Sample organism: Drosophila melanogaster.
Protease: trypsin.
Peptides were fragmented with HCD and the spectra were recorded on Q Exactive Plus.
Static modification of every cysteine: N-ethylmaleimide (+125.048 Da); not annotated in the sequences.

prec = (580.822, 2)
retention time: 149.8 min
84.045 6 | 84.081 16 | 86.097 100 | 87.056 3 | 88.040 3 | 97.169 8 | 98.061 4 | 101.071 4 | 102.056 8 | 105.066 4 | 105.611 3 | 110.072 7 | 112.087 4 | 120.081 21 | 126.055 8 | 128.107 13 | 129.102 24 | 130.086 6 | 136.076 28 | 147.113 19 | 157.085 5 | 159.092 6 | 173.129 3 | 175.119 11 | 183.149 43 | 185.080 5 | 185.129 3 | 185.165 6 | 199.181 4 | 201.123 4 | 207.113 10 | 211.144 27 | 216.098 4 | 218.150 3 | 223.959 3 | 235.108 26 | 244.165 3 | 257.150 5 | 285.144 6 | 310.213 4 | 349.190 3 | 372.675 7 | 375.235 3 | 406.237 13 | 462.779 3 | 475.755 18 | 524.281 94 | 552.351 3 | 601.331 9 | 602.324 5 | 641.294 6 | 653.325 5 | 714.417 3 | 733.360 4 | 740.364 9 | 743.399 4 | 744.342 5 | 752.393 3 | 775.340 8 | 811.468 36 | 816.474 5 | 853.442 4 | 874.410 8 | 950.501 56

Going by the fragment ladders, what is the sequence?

The precursor's neutral mass is 1159.629 Da, given m/z 580.822 and charge 2+.

For the y series, read from the C-terminus and start from water plus a proton (19.018):
y1 147.113: +128.095 = K
y2 218.150: +71.037 = A
y3 349.190: +131.040 = M
y5 641.294: +292.104 = a gap, perhaps E + Y
y6 740.364: +99.070 = V
y7 853.442: +113.078 = L/I
y8 950.501: +97.059 = P
Gap between the last y ion and the whole peptide (MH+): 210.14 = a gap, perhaps L/I + P

These steps get as far as [210.14 Da]PLV[292.104 Da]MAK, leaving the gaps open. Leu and Ile weigh the same, so both are written L.

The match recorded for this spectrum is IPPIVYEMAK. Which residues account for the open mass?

210.14: IP, 210.137 by calculation
292.104: YE, 292.106 by calculation
Its calculated mass is 1159.631 Da, and the precursor gives 1159.629.

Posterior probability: 0.99
Annotated peaks: 84.045: imm(E-H2O); 84.081: imm(K-NH3); 86.097: imm(L/I); 102.056: imm(E); 129.102: y_1-H2O; 130.086: y_1-NH3; 136.076: imm(Y); 147.113: y_1; 183.149: a_2; 201.123: y_2-NH3; 211.144: b_2; 218.150: y_2; 310.213: int. PIV; 349.190: y_3; 475.755: y_8^2; 524.281: y_9^2; 641.294: y_5; 733.360: int. PIVYEM; 740.364: y_6; 853.442: y_7; 950.501: y_8